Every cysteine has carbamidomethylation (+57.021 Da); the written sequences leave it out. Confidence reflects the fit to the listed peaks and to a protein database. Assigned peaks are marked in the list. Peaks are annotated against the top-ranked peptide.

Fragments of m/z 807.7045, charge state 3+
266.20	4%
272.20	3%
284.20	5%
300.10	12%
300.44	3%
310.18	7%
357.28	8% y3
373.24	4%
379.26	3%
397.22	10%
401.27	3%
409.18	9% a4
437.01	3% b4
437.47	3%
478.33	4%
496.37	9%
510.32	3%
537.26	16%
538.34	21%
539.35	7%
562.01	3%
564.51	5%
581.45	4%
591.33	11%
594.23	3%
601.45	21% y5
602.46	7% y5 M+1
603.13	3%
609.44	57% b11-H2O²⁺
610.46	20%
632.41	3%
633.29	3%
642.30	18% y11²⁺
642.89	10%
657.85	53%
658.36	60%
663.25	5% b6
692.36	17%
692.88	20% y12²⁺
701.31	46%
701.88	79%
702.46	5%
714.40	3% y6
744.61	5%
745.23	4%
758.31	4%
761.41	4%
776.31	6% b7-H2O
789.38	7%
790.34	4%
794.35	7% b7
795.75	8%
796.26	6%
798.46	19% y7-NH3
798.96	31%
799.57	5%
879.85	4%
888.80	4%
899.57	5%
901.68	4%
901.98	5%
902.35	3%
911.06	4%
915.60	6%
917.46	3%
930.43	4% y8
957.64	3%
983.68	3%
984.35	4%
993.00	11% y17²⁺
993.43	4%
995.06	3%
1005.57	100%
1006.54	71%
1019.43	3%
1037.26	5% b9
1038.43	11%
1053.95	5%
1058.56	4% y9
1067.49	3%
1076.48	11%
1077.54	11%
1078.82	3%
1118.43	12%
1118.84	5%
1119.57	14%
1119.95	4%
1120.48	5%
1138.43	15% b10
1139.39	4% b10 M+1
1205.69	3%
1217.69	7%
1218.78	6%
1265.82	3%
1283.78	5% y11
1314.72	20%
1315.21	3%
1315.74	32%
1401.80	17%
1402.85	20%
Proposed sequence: MSMSPEMDQTPQQDTLPFPLK [probable, 90%]
Mods: none
Formula: C104H165N25O35S3
Precursor mass error: -6.0 ppm
Intensity explained: 20%
Cleavages seen: 10 of 20
Organism: Prymnesium parvum
Observed mass: 2420.092 Da

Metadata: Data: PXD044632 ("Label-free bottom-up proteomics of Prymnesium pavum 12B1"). The sample was taken from Prymnesium parvum. Sample details: strain: 12B1; material: lyophilized cell pellet; extract: tryptic peptides (urea/SDS lysate). Proteins were subjected to digestion with trypsin. Precursors were fragmented using CID; instrument: Orbitrap Fusion. Fragment m/z values are accurate only to about 0.5.